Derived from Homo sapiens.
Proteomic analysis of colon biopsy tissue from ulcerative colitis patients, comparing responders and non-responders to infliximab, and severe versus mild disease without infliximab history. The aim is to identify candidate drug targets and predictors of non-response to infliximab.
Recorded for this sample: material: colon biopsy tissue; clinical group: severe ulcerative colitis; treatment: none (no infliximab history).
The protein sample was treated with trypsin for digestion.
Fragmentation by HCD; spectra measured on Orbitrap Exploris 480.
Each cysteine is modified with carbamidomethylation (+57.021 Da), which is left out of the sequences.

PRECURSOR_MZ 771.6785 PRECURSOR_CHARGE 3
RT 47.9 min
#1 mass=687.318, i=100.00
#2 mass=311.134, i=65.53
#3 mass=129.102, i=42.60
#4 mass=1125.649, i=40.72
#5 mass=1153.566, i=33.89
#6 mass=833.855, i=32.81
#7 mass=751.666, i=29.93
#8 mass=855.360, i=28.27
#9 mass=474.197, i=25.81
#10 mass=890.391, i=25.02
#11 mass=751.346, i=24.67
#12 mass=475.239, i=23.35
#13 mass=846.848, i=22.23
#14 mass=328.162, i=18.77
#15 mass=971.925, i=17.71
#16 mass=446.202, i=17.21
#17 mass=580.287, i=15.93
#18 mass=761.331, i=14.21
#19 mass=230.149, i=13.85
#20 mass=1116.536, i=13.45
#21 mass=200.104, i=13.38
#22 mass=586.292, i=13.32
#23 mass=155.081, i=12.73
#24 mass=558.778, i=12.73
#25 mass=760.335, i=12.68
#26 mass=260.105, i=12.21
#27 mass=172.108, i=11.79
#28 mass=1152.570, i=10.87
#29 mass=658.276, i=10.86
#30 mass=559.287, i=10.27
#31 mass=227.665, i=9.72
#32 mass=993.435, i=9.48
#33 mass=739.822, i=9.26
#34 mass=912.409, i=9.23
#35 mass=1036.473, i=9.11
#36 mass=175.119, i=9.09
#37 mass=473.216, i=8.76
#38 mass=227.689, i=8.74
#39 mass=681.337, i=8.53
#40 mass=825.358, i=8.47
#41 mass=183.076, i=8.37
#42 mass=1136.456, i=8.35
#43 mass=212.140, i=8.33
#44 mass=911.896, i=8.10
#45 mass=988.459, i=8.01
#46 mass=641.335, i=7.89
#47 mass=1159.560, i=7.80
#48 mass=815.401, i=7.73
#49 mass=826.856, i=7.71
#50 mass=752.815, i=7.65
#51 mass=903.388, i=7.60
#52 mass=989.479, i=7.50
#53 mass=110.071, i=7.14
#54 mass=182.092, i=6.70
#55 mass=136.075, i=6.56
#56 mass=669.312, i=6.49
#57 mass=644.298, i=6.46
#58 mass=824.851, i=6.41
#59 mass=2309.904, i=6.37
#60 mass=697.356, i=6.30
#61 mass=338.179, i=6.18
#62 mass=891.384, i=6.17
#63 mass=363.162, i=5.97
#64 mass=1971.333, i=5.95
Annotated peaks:
687.318	y5
311.134	b3-NH3
855.360	y14++
474.197	b4-NH3
475.239	y3
846.848	y14-NH3++
328.162	b3
580.287	y9++
761.331	y12++
200.104	b2
586.292	b5-H2O
155.081	int. GP
172.108	a2
993.435	y16++
175.119	y1
473.216	b4-H2O
183.076	b2-NH3
1136.456	b10-H2O
911.896	y15++
988.459	y7-NH3
1159.560	y9
826.856	y13++
752.815	y12-NH3++
903.388	y15-NH3++
110.071	imm. H
182.092	b2-H2O
136.075	imm. Y
669.312	y5-H2O
644.298	b6-NH3
338.179	y2
Call: QAQYLGMSCDGPFK[Carbamyl]PDHYR
Assignment confidence: likely
Precursor neutral mass: 2312.014 Da